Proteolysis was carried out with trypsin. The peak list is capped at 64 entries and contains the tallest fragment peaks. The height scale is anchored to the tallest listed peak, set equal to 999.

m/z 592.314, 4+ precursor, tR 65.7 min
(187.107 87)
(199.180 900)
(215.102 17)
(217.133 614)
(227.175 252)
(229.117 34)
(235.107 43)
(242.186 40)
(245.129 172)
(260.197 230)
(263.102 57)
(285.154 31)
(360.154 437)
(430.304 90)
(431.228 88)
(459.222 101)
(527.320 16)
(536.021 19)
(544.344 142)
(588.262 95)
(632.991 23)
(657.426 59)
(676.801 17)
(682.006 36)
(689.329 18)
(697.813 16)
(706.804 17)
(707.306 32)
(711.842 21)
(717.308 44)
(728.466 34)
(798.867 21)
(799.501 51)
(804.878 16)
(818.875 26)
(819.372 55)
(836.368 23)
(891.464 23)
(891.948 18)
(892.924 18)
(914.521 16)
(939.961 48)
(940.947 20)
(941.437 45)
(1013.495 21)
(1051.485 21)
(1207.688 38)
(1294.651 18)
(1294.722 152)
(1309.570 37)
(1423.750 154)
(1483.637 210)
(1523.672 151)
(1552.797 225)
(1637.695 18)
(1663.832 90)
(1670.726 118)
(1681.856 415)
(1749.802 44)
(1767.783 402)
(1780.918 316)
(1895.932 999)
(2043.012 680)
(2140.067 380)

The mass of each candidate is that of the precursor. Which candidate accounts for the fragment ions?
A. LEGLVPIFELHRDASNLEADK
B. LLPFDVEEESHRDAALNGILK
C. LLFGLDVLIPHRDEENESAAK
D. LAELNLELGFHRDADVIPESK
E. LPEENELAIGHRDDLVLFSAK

Option: B; peptide: LLPFDVEEESHRDAALNGILK. Matched b and y ions stand at 0 for A, 17 for B, 3 for C, 0 for D and 0 for E.

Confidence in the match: 99%
Matched peaks: 187.107 [internal DV-CO], 199.180 [a2], 215.102 [internal DV], 217.133 [internal PF-CO], 227.175 [b2], 229.117 [internal VE], 235.107 [internal FD-CO], 242.186 [y2-H2O], 245.129 [internal PF], 260.197 [y2], 263.102 [internal FD], 285.154 [internal LNG], 360.154 [internal PFD], 430.304 [y4], 459.222 [internal PFDV], 527.320 [y5-NH3], 544.344 [y5], 588.262 [internal PFDVE], 657.426 [y6], 717.308 [internal PFDVEE], 728.466 [y7], 799.501 [y8], 914.521 [y9], 939.961 [y17-NH3^2], 1013.495 [y18-NH3^2], 1207.688 [y11], 1294.722 [y12], 1423.750 [y13], 1552.797 [y14], 1663.832 [y15-H2O], 1681.856 [y15], 1780.918 [y16], 1895.932 [y17], 2043.012 [y18], 2140.067 [y19]